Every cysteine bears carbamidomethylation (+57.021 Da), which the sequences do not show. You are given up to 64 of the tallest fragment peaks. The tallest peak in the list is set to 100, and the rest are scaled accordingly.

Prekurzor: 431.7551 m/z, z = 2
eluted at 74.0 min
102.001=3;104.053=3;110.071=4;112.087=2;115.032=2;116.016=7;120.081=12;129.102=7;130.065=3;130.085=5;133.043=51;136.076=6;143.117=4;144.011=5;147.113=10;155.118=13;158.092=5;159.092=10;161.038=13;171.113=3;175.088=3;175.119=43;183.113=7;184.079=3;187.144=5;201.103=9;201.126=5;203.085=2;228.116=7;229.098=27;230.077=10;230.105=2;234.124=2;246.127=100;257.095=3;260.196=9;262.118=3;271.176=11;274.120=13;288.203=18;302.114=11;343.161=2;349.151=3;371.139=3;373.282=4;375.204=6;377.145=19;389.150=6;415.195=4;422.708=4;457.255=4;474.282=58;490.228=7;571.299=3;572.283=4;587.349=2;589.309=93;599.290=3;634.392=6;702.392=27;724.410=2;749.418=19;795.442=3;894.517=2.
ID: IDNFLLK (confidence 90%)
Mods: none; Formula: C41H67N9O11; Precursor mass error: -0.4 ppm; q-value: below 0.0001; Species: Cupriavidus metallidurans; Residues the ladder does not order: none
Fragment matches: 120.081 = imm. F; 129.102 = y1-H2O; 130.085 = y1-NH3; 147.113 = y1; 201.126 = a2; 260.196 = y2; 343.161 = b3; 373.282 = y3; 490.228 = b4; 634.392 = y5; 749.418 = y6
Probably mixed in: VAMVVAHELGIR, charge 3, m/z 432.25; its peaks: 171.113 = b2; 175.119 = y1; 288.203 = y2; 587.349 = y5; 724.410 = y6; 795.442 = y7; 894.517 = y8

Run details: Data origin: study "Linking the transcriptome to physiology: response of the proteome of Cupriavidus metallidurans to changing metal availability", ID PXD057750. The specimen is from Cupriavidus metallidurans CH34. The protein sample was treated with trypsin for digestion. Fragmentation by HCD; spectra measured on Orbitrap Exploris 480.